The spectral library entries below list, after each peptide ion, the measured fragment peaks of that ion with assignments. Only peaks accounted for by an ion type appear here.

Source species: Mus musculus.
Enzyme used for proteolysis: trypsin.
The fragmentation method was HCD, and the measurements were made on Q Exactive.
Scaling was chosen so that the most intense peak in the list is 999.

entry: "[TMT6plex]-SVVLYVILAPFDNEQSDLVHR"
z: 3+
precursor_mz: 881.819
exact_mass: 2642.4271
x: [110.072, 120.081, 136.076, 141.102, 158.093, 169.097, 175.119, 185.166, 199.181, 213.160, 217.134, 227.176, 230.077, 230.170, 235.145, 245.129, 263.140, 295.152, 312.178, 317.202, 360.157, 388.276, 411.248, 416.271, 474.200, 487.345, 515.340, 524.332, 600.430, 603.242, 628.424, 639.358, 726.392, 763.489, 791.488, 837.428, 854.452, 862.560, 890.557, 1003.640, 1080.513, 1097.532, 1116.723, 1212.566, 1456.683, 1457.685]
int: [116, 82, 697, 36, 16, 22, 215, 16, 37, 18, 121, 43, 15, 89, 16, 36, 15, 33, 120, 78, 84, 41, 42, 137, 15, 14, 338, 179, 35, 20, 999, 19, 71, 51, 974, 17, 72, 18, 691, 163, 16, 59, 15, 15, 82, 93]
annotation: ["imm(H)", "imm(F)", "imm(Y)", "AP-CO internal", "y_1-NH3", "AP internal", "y_1", "VL-CO internal", "IL-CO internal", "VL internal", "PF-CO internal", "IL internal", "DN internal", "whole tag", "YV-CO internal", "PF internal", "YV internal", "y_2-NH3", "y_2", "b_1", "PFD internal", "a_2", "y_3", "b_2", "PFDN internal", "a_3", "b_3", "y_4", "a_4", "PFDNE internal", "b_4", "y_5", "y_6", "a_5", "b_5", "y_7-NH3", "y_7", "a_6", "b_6", "b_7", "y_9-NH3", "y_9", "b_8", "y_10", "y_12", "y_12 isotope"]
Assignment confidence: near certain

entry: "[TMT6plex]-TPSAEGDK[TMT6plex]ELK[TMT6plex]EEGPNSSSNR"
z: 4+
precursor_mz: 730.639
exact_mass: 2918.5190
x: [158.093, 175.119, 230.170, 272.136, 303.223, 331.218, 550.258, 557.220, 658.375, 678.372, 678.707, 687.376, 701.390, 715.382, 726.136, 726.385, 726.634, 726.885, 735.722, 761.353, 773.904, 774.406, 818.376, 863.778, 864.112, 887.427, 947.420, 1076.461]
int: [68, 215, 999, 54, 281, 512, 50, 51, 94, 238, 360, 74, 101, 108, 52, 116, 132, 128, 71, 59, 65, 91, 278, 179, 313, 194, 106, 60]
annotation: ["y_1-NH3", "y_1", "whole tag", "y_2-NH3", "a_1", "b_1", "y_5", "PSAEGD internal", "b_12^3", "y_14^3", "y_14^3 isotope", "b_9^2", "b_13^3", "b_5", "p-H2O^4", "p-NH3^4", "p-NH3^4 isotope", "p-NH3^4 2nd isotope", "y_16^3", "y_7", "y_12^2", "y_12^2 isotope", "y_8", "y_20^3", "y_20^3 isotope", "b_7", "y_9", "y_10"]
Assignment confidence: near certain

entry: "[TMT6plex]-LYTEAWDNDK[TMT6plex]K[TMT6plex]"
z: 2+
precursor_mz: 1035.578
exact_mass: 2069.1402
x: [230.171, 315.260, 343.255, 376.276, 473.293, 478.324, 506.319, 579.372, 589.355, 607.365, 667.874, 708.412, 718.397, 733.534, 736.409, 807.441, 848.559, 945.584, 962.605, 1026.576, 1027.072, 1077.635, 1108.553, 1263.711, 1264.716, 1334.749, 1335.754, 1337.623, 1338.630, 1564.841, 1565.842, 1727.901]
int: [999, 235, 364, 117, 18, 51, 178, 21, 21, 90, 26, 55, 28, 386, 200, 105, 30, 15, 144, 20, 41, 53, 72, 32, 35, 38, 51, 51, 64, 14, 18, 21]
annotation: ["whole tag", "a_1", "b_1", "y_1", "DK[TMT6plex] internal", "a_2", "b_2", "a_3", "b_3-H2O", "b_3", "y_7^2", "a_4", "b_4-H2O", "y_2", "b_4", "b_5", "y_3", "y_4-NH3", "y_4", "p-H2O^2", "p-NH3^2", "y_5", "b_7", "y_6", "y_6 isotope", "y_7", "y_7 isotope", "b_9", "b_9 isotope", "y_9", "y_9 isotope", "y_10"]
Assignment confidence: near certain

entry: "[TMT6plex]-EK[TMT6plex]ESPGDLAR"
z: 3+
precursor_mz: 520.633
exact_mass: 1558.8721
x: [102.055, 112.087, 158.093, 175.119, 229.130, 230.171, 270.109, 331.222, 359.213, 359.240, 423.261, 466.777, 543.813, 601.328, 628.342, 657.871, 715.374]
int: [88, 99, 207, 802, 75, 426, 118, 94, 106, 571, 231, 163, 71, 999, 89, 75, 76]
annotation: ["imm(E)", "imm(R-NH3)", "y_1-NH3", "y_1", "y_2-NH3", "whole tag", "PGD internal", "a_1", "b_1", "y_3", "b_3^2", "b_4^2", "b_6^2", "b_7^2", "y_6", "b_8^2", "y_7"]
Assignment confidence: near certain

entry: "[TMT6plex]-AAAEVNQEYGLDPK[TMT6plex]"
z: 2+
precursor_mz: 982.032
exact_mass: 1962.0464
x: [136.076, 230.171, 273.213, 301.208, 344.251, 372.245, 376.276, 443.283, 473.329, 544.330, 572.325, 671.390, 785.434, 913.490, 1042.533, 1262.629, 1490.735]
int: [15, 541, 56, 116, 22, 156, 166, 89, 999, 46, 235, 58, 19, 22, 37, 18, 39]
annotation: ["imm(Y)", "whole tag", "a_1", "b_1", "a_2", "b_2", "y_1", "b_3", "y_2", "a_4", "b_4", "b_5", "b_6", "b_7", "b_8", "b_10", "b_12"]
Assignment confidence: near certain